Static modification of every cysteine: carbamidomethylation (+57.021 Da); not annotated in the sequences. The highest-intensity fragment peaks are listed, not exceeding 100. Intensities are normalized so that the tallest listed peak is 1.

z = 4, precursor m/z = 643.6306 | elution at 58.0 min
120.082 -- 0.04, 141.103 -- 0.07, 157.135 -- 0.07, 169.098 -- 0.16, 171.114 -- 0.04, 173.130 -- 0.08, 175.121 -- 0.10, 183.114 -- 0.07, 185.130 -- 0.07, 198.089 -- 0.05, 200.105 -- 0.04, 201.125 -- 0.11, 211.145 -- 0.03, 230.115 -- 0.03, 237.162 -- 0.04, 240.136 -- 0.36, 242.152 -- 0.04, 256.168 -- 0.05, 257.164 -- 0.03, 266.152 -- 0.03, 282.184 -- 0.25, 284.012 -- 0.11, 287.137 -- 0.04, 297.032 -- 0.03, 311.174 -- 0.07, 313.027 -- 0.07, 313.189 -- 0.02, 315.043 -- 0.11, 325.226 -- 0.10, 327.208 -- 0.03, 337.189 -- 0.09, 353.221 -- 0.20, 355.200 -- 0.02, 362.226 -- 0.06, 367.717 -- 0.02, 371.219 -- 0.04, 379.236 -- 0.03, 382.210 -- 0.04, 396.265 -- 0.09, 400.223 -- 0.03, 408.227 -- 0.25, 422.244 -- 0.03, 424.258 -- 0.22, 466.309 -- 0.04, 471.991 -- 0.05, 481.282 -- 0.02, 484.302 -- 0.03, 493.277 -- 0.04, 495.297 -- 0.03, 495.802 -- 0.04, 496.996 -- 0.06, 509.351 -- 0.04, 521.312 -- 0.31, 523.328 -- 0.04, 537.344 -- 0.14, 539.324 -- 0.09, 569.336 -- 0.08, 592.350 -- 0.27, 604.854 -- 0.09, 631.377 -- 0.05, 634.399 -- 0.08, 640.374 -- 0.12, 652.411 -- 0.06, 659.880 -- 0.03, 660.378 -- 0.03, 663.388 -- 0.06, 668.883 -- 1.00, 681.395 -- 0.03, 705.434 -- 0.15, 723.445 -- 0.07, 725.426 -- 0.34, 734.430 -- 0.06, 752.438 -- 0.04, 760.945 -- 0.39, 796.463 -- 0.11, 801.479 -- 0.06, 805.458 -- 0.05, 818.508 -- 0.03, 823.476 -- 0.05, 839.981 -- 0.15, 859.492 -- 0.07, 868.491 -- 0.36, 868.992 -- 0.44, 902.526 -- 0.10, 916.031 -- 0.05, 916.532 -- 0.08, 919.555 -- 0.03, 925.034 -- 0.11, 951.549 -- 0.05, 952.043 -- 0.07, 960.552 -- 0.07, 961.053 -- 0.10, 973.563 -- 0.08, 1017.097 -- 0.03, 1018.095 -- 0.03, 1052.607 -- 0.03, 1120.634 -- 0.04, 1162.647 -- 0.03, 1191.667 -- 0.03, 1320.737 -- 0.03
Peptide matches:
* LSVPAALALGSAALGAAFATGLFLGRR [almost certain]
Mods: none
Monoisotopic mass: 2570.4697 Da
Share of listed intensity explained: 77%
Bond coverage: 18 of 26
Source protein: Catechol O-methyltransferase domain-containing protein 1 (COMTD1, Q86VU5)
Position in protein: 8-34
Species: Homo sapiens
Measured neutral mass: 2570.493 Da
Order not shown by the fragments: L1-S2, V3-A5, G21-R26
Identified fragments: 120.082 imm F | 141.103 internal PA-CO | 157.135 internal AL-CO | 169.098 internal PA | 171.114 internal LG | 173.130 a2 | 175.121 y1 | 183.114 b2-H2O | 185.130 internal AL | 200.105 internal GAA | 201.125 b2 | 230.115 internal SAA | 240.136 internal PAA | 242.152 internal ALG | 256.168 internal AAL | 282.184 b3-H2O | 287.137 internal GSAA | 313.189 internal AALG | 327.208 internal AALA | 353.221 internal PAAL | 355.200 internal SVPA | 371.219 y3-NH3 | 379.236 b4-H2O | 424.258 internal PAALA | 484.302 y4-NH3 | 495.802 y9^2 | 521.312 b6-H2O | 537.344 internal PAALAL | 539.324 b6 | 569.336 y10^2 | 604.854 y11^2 | 631.377 y5-NH3 | 634.399 b7-H2O | 640.374 y12^2 | 652.411 b7 | 659.880 y13-H2O^2 | 660.378 y13-H2O^2 iso1 | 668.883 y13^2 | 705.434 b8-H2O | 723.445 b8 | 725.426 y14^2 | 752.438 y15-NH3^2 | 760.945 y15^2 | 796.463 y16^2 | 801.479 y7-NH3 | 818.508 y7 | 839.981 y17^2 | 859.492 y18-H2O^2 | 868.491 y18^2 | 868.992 y18^2 iso1 | 902.526 y8-NH3 | 916.031 y19-H2O^2 | 916.532 y19-H2O^2 iso1 | 919.555 y8 | 925.034 y19^2 | 951.549 y20-H2O^2 | 952.043 y20-NH3^2 | 960.552 y20^2 | 961.053 y20^2 iso1 | 973.563 y9-NH3 | 1017.097 y21^2 | 1052.607 y22^2 | 1120.634 y10-NH3 | 1191.667 y11-NH3

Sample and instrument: Species: Homo sapiens. Proteolytic enzyme: trypsin. Precursor fragmentation: HCD.